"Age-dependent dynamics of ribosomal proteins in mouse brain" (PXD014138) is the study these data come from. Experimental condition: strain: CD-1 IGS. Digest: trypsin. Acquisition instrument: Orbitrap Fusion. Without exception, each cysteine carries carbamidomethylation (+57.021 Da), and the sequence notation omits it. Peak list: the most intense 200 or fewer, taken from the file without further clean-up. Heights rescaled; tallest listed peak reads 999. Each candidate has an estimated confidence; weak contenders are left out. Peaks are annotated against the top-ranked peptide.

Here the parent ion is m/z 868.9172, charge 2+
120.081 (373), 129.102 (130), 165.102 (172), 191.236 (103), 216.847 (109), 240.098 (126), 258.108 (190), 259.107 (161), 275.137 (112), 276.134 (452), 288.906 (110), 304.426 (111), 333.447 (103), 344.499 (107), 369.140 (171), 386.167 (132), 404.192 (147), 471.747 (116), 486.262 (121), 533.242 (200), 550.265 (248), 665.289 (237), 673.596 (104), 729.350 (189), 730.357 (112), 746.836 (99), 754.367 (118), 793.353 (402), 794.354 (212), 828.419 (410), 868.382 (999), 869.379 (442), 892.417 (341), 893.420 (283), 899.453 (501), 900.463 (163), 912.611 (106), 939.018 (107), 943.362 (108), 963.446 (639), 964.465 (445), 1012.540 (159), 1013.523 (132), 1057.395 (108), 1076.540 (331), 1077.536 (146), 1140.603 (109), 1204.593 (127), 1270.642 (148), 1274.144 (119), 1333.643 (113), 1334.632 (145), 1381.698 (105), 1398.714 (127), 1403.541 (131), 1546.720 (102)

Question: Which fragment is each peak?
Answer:
* 550.265 = y4
* 665.289 = y5
* 793.353 = y6
* 892.417 = y7
* 963.446 = y8
* 1076.540 = y9
* 1204.593 = y10
* 1333.643 = y11
* 276.134 = b2
* 404.192 = b3
* 533.242 = b4
* 729.350 = y6-CH4SO
* 828.419 = y7-CH4SO
* 899.453 = y8-CH4SO
* 1012.540 = y9-CH4SO
* 1140.603 = y10-CH4SO
* 259.107 = b2-NH3
* 240.098 = internal QE-H2O
* 258.108 = internal QE
* 386.167 = internal QQE
* 120.081 = Imm-F
* 730.357 = y6-CH4SO isotope
* 794.354 = y6 isotope
* 893.420 = y7 isotope
* 900.463 = y8-CH4SO isotope
* 1077.536 = y9 isotope

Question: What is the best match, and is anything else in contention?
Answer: FQQEQLAVQDEM[Oxidation]VR (secure)

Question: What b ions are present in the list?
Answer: b2, b3 and b4.

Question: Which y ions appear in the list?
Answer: y4, y5, y6, y7, y8, y9, y10 and y11.

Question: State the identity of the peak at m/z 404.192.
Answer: Peak at m/z 404.192, assigned b3: the first 3 residues (FQQ), charge 1+.